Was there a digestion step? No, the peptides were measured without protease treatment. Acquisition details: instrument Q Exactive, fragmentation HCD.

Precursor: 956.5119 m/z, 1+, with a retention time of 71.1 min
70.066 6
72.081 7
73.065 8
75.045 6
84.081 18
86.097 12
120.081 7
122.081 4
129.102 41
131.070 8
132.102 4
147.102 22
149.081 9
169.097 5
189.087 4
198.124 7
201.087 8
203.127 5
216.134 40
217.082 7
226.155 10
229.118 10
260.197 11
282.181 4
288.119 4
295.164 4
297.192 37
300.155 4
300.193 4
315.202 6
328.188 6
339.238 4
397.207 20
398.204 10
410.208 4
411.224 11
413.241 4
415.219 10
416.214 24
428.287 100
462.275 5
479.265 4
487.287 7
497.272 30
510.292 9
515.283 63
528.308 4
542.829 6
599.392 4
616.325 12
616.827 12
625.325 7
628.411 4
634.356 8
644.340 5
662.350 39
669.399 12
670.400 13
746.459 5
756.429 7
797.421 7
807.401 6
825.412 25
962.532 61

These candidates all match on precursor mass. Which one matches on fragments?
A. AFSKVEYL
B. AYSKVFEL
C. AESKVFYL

C, namely AESKVFYL.

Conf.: 99%
Peaks accounted for: imm V (72.081) | imm K-NH3 (84.081) | imm L/I (86.097) | imm F (120.081) | y(1) (132.102) | b(2) (201.087) | b(3) (288.119) | y(2) (295.164) | int SKV-H2O (297.192) | int SKV (315.202) | b(4)-H2O (398.204) | int VFY (410.208) | b(4) (416.214) | a(5) (487.287) | b(5)-H2O (497.272) | b(5) (515.283) | a(6) (634.356) | b(6)-H2O (644.340) | b(6) (662.350) | y(5) (669.399) | y(6) (756.429) | a(7) (797.421) | b(7)-H2O (807.401) | b(7) (825.412)